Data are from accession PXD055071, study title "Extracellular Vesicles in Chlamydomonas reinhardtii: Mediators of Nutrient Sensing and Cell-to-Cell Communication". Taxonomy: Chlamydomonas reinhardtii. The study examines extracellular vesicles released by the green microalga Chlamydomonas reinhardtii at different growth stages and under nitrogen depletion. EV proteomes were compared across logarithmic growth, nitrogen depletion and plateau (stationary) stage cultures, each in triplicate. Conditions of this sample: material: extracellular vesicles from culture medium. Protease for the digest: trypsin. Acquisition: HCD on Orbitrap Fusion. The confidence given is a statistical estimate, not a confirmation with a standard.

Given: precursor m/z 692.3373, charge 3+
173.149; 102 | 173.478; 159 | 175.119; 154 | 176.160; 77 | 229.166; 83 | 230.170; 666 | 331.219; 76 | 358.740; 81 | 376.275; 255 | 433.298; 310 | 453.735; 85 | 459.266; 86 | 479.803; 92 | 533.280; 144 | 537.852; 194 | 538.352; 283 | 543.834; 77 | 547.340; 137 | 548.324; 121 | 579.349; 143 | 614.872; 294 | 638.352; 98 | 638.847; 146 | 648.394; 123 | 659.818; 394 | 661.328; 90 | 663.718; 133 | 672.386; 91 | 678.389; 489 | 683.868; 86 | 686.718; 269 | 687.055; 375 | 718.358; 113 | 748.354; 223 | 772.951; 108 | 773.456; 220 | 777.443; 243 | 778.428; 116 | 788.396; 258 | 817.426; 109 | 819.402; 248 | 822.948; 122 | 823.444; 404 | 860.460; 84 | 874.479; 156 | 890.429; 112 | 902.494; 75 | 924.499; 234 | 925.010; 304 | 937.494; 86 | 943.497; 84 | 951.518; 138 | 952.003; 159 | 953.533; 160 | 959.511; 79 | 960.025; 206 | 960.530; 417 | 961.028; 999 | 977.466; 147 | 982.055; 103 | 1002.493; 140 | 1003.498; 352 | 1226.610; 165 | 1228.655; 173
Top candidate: [TMT6plex]-LGFTEM[Oxidation]SSSAASSDAAAAR
Match probability: 90%
Theoretical neutral mass: 2073.9840 Da
Mass error: +2.9 ppm
From protein: cysteine--tRNA ligase (CHLRE_03g169850v5, A0A2K3DWZ7)
Location: 589-607
Neutral mass: 2073.990 Da
Order not shown by the fragments: L1-F3, M6-S8, S13-D14
Fragment ions: 175.119 y1, 230.170 intact tag, 459.266 y5, 547.340 b3, 648.394 b4, 661.328 y7, 748.354 y8, 777.443 b5, 819.402 y9, 890.429 y10, 977.466 y11